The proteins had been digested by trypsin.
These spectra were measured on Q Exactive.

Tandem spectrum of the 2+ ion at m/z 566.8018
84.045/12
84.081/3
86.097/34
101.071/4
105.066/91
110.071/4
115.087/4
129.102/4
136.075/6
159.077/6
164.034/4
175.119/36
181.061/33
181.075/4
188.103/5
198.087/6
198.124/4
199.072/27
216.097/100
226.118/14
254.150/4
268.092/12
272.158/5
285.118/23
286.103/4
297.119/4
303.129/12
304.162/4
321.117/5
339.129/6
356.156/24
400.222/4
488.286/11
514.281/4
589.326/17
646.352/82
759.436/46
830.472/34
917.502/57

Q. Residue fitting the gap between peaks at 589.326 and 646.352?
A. The gap equals 57.026 and corresponds to glycine (G), which has a residue mass of 57.021.

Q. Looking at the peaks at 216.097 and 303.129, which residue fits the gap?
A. The difference is 87.032, which corresponds to serine (S), residue mass 87.032.

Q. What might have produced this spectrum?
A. SQSALGTAIER
Estimated confidence: 99%

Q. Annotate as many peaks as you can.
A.
b2 216.097
y6 646.352
y9 917.502
y7 759.436
y1 175.119
Imm-L/I 86.097
y8 830.472
b2-NH3 199.072
b4-H2O 356.156
b3-H2O 285.118
y5 589.326
Imm-E-H2O 84.045
b3 303.129
y4 488.286
internal SA 159.077
b2-H2O 198.087
internal SAL 272.158
a2 188.103
Imm-Q 101.071
internal SAL-H2O 254.150
y10-H2O^2+ 514.281
y2 304.162
y3-NH3 400.222
b3-NH3 286.103

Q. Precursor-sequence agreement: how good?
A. Calculated m/z: 566.8015; error: +0.6 ppm.

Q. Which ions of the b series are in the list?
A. b2 and b3.

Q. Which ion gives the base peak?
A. Peak m/z 216.097 -> b2: the first 2 residues (SQ), charge 1+.

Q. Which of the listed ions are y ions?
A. y1, y2, y4, y5, y6, y7, y8 and y9.